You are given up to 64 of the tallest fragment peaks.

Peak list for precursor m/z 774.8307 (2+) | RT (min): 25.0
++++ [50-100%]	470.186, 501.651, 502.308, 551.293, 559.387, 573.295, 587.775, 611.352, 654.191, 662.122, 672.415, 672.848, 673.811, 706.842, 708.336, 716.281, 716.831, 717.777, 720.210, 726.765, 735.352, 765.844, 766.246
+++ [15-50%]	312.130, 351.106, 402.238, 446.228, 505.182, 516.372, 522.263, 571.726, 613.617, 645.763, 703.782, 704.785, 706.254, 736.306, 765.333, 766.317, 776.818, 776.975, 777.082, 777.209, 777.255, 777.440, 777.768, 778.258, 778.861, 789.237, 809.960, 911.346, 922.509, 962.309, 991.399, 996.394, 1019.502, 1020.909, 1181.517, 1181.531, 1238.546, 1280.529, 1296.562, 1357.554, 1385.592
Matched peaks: 672.42 [y6]; 505.18 [b4]; 446.23 [y4]; 766.32 [precursor-17^2+]; 1296.56 [y10]; 1181.53 [y9]
Candidate sequences: {"HDDHY[Phospho]ELIVDGR": 0.90}
Precursor error: +4.0 ppm
Matched intensity: 8%
Cleavages seen: 5 of 11
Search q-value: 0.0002
Protein match: Transcriptional regulator Kaiso (ZBTB33, Q86T24)
Residues: 480-491
Organism: Homo sapiens
Measured neutral mass: 1547.647 Da
Order not fixed by the main ion series: H1-D2, Y5-E6, V9-R12

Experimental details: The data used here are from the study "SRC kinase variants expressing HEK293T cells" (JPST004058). The material is from Homo sapiens. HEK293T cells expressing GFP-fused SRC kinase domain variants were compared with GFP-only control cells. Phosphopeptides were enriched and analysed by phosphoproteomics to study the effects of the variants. The peptides come from proteins digested with trypsin.